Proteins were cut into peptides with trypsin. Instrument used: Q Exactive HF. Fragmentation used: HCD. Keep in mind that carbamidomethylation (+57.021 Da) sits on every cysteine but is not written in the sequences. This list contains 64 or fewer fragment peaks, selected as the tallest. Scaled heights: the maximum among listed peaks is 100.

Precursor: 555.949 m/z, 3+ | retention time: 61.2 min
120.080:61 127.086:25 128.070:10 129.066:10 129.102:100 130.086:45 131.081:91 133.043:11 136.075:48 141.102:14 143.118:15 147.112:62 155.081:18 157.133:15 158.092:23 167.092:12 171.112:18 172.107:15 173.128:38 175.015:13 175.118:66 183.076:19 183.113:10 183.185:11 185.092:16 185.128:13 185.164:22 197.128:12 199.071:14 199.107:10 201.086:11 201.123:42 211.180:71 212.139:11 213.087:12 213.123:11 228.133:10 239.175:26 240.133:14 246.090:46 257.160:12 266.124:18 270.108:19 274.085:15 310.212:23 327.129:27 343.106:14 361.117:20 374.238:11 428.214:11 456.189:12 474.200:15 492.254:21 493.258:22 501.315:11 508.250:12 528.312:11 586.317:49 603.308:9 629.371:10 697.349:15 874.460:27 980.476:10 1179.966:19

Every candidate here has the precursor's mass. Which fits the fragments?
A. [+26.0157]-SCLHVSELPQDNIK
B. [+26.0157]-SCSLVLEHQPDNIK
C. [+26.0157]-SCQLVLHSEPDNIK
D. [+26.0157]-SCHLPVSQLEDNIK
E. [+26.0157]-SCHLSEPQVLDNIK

It is B, [+26.0157]-SCSLVLEHQPDNIK.

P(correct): 0.90
Marked peaks: 147.112 = y1 | 374.238 = y3 | 586.317 = y5 | 980.476 = y8 | 274.085 = b2 | 361.117 = b3 | 474.200 = b4 | 129.102 = y1-H2O | 130.086 = y1-NH3 | 697.349 = y6-NH3 | 343.106 = b3-H2O | 456.189 = b4-H2O | 246.090 = a2 | 327.129 = internal-PDN | 508.250 = internal-LEHQ | 133.043 = immonium C(cam)